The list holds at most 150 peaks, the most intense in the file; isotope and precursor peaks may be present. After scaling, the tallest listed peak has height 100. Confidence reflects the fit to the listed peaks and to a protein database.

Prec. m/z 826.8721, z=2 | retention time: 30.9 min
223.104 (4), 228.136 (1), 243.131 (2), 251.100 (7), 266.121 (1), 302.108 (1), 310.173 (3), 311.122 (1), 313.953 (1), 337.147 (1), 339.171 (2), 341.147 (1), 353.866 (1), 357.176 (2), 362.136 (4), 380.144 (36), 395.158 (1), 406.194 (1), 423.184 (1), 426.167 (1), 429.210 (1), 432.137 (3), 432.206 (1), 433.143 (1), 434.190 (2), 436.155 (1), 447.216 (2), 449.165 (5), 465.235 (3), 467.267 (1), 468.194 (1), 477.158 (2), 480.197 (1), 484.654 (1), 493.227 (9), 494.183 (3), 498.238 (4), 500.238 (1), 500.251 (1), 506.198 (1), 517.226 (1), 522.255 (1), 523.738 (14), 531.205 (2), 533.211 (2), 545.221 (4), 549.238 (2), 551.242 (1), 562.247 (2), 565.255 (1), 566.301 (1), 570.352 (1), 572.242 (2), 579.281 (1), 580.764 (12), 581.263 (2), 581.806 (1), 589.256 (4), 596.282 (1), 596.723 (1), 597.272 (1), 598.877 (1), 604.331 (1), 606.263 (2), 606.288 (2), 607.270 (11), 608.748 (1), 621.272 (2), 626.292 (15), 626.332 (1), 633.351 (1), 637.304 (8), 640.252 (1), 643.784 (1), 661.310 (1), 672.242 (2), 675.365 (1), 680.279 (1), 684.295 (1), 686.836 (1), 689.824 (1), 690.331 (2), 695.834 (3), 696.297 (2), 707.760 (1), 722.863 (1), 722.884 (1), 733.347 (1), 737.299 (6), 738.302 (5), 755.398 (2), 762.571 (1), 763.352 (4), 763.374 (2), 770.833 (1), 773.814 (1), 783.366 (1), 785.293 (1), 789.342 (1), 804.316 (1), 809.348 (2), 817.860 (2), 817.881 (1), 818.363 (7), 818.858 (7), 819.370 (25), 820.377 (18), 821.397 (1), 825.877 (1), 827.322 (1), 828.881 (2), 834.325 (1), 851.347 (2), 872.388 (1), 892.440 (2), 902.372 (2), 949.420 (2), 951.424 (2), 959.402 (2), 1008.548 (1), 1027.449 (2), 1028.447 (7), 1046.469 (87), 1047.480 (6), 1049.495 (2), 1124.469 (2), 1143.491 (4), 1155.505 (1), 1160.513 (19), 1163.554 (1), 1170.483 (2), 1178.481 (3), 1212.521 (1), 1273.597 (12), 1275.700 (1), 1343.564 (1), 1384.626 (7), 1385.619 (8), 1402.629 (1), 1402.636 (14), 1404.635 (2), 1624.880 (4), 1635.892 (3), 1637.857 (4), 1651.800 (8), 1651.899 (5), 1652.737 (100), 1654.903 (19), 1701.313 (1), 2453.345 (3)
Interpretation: SYELNPEGHQGMYK
Certainty: very strong
Next best: -
Molecular formula: C72H105N19O24S | Calculated monoisotopic mass: 1651.7301 Da | Precursor mass error: -0.2 ppm | Protein match: Alpha-2-macroglobulin-like (LOC113115113, A0A6P6QXH9) | Residues: 188-201 | Order not fixed by the main ion series: E7-G8, Y13-K14
Fragment annotation: 310.173 y2+, 498.238 y4+, 626.292 y5+, 763.352 y6+, 949.420 y8+, 1046.469 y9+, 523.738 y9++, 1160.513 y10+, 580.764 y10++, 1273.597 y11+, 637.304 y11++, 1402.636 y12+, 783.366 y13++, 251.100 b2+, 380.144 b3+, 493.227 b4+, 607.270 b5+, 1027.449 b9+, 1155.505 b10+, 1212.521 b11+, 1343.564 b12+, 1028.447 y9-H2O+, 1143.491 y10-NH3+, 572.242 y10-NH3++, 1384.626 y12-H2O+, 1385.619 y12-NH3+, 362.136 b3-H2O+, 589.256 b5-H2O+, 872.388 b8-H2O+, 223.104 a2+, 465.235 a4+, 817.860 parent-H2O++, 818.363 parent-NH3++, 1652.737 parent+, 341.147 internal NPE, 357.176 internal ELN, 406.194 internal YEL, 549.238 internal PEGHQ, 606.263 internal PEGHQG, 581.263 y10++ iso1, 818.858 parent-NH3++ iso1, 1047.480 y9+ iso1

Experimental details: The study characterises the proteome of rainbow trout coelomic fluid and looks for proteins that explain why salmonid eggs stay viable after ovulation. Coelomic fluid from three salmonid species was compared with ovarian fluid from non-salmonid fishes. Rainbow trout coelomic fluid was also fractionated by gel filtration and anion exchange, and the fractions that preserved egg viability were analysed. Protease used: trypsin. Instrument used: timsTOF Pro.